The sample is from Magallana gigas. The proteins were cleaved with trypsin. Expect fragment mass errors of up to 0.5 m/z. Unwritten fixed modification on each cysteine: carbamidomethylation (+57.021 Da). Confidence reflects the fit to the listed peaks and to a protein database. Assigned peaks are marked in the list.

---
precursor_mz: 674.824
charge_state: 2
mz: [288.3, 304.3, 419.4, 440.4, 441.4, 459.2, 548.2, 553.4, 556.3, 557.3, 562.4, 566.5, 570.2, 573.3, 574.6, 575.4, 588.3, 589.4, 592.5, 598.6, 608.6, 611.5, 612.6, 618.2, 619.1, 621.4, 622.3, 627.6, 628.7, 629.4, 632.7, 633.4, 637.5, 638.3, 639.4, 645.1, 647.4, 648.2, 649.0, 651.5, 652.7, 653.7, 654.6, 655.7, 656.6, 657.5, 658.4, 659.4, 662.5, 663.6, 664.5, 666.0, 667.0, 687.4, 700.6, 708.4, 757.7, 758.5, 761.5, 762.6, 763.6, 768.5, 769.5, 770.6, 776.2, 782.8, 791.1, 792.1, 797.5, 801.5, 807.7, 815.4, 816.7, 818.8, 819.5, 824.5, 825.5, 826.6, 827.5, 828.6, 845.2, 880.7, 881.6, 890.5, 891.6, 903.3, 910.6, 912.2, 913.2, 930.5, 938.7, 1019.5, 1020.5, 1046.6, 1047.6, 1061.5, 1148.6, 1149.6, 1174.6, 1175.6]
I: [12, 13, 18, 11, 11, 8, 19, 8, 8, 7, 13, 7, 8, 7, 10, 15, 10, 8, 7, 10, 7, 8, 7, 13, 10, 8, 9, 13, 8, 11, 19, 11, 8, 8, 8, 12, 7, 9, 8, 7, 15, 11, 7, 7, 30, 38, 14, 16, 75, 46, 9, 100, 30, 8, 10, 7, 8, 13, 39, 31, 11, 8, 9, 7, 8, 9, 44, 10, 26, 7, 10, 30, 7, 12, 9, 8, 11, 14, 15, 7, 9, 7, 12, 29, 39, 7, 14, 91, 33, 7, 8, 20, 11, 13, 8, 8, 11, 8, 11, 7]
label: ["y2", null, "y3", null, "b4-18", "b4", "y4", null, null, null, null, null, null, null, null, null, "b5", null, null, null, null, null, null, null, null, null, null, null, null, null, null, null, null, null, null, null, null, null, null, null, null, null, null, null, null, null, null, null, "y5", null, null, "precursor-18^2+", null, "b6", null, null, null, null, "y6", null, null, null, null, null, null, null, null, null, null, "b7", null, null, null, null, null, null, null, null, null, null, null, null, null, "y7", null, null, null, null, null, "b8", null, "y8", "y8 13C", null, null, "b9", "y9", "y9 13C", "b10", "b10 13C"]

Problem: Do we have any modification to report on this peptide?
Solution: No.

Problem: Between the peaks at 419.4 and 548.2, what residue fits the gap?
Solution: Spacing 128.8 -> glutamate (E), residue mass 129.0.

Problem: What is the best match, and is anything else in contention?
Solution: LSEEEVNEMIR (fairly high, 85%); alternatively LTDEEVNEMIR (very low, 10%)

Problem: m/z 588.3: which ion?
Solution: The signal at m/z 588.3 corresponds to b5, namely the first 5 residues (LSEEE), charge 1+.

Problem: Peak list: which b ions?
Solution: b4, b5, b6, b7, b8, b9 and b10.

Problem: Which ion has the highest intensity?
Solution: m/z 666.0: precursor-18^2+, the whole peptide after loss of water.

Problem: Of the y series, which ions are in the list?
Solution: y2, y3, y4, y5, y6, y7, y8 and y9.